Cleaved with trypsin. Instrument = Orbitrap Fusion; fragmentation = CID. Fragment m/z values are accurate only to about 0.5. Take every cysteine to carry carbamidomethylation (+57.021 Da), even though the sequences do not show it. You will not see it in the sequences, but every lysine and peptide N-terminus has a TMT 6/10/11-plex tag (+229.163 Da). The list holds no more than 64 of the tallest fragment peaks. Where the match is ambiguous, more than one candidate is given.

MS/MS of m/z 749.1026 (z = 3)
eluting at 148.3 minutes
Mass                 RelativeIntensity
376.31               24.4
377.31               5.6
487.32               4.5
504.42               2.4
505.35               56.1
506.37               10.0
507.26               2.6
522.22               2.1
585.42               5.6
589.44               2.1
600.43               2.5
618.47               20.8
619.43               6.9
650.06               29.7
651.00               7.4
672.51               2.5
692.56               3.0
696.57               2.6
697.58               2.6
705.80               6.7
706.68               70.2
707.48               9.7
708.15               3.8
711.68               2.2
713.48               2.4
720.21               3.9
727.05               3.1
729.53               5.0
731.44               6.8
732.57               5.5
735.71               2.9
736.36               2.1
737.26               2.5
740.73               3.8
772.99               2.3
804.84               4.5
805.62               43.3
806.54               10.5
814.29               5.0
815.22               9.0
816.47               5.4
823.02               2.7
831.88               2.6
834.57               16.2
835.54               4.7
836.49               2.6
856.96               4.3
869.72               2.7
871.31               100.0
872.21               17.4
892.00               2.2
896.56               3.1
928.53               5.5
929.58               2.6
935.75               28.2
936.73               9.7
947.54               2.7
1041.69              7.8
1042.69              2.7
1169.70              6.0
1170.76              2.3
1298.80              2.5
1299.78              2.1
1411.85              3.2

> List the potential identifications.
LLETELLQEISEIEK - confident

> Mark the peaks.
376.31 is y1 | 377.31 is y1+i | 487.32 is y2-18 | 505.35 is y2 | 506.37 is y2+i | 585.42 is b3 | 600.43 is y3-18 | 618.47 is y3 | 619.43 is y3+i | 650.06 is b9^2 | 706.68 is b10^2 | 729.53 is y4-18 | 805.62 is b12-18^2 | 816.47 is y5-18 | 834.57 is y5 | 835.54 is y5+i | 871.31 is b13^2 | 928.53 is b6 | 935.75 is b14^2 | 947.54 is y6 | 1041.69 is b7 | 1042.69 is b7+i | 1169.70 is b8 | 1170.76 is b8+i | 1298.80 is b9 | 1411.85 is b10

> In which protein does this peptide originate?
E3 ubiquitin-protein ligase DTX3L (DTX3L, Q8TDB6), residues 387 to 401.

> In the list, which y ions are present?
y1, y2, y3, y5 and y6.

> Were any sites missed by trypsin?
No.

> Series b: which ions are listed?
b3, b6, b7, b8, b9, b10, b13 and b14.